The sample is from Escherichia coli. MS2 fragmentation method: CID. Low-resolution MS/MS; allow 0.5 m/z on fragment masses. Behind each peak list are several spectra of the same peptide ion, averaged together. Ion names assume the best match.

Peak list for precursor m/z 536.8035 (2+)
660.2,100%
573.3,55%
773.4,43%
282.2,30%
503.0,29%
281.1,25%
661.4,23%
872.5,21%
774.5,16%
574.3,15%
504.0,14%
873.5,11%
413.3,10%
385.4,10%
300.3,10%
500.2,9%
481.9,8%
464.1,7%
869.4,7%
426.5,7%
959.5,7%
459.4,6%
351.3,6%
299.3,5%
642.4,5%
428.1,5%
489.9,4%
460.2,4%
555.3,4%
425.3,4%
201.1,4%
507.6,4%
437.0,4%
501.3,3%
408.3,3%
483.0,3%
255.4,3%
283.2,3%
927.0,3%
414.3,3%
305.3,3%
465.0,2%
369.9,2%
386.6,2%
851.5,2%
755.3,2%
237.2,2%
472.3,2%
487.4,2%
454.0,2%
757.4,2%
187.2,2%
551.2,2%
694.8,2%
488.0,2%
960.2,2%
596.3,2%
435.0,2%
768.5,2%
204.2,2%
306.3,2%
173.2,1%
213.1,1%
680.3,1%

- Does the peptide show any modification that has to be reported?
  None.

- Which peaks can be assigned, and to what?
  204.2 y2 +GK, 305.3 y3 +T, 573.3 y7, 660.2 y8 +S, 773.4 y9 +I, 872.5 y10 +V, 959.5 y11 +S, 201.1 b2 +IS, 300.3 b3 +V, 413.3 b4 +I, 500.2 b5 +S, 768.5 b9, 869.4 b10 +T, 187.2 y2-NH3, 555.3 y7-H2O, 642.4 y8-H2O, 755.3 y9-H2O, 282.2 b3-H2O, 596.3 b7-H2O, 851.5 b10-H2O, 385.4 a4, 472.3 a5, 414.3 b4 13C, 501.3 b5 13C, 574.3 y7 13C, 774.5 y9 13C, 873.5 y10 13C

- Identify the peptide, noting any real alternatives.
  ISVISGGPGTGK (0.99)

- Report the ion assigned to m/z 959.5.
  At m/z 959.5: y11, corresponding to the last 11 residues (SVISGGPGTGK), charge 1+.

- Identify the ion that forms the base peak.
  The annotation at m/z 660.2 is y8, which stands for the last 8 residues (SGGPGTGK), charge 1+.

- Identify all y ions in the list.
  y2, y3, y7, y8, y9, y10 and y11.

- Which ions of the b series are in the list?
  b2, b3, b4, b5, b9 and b10.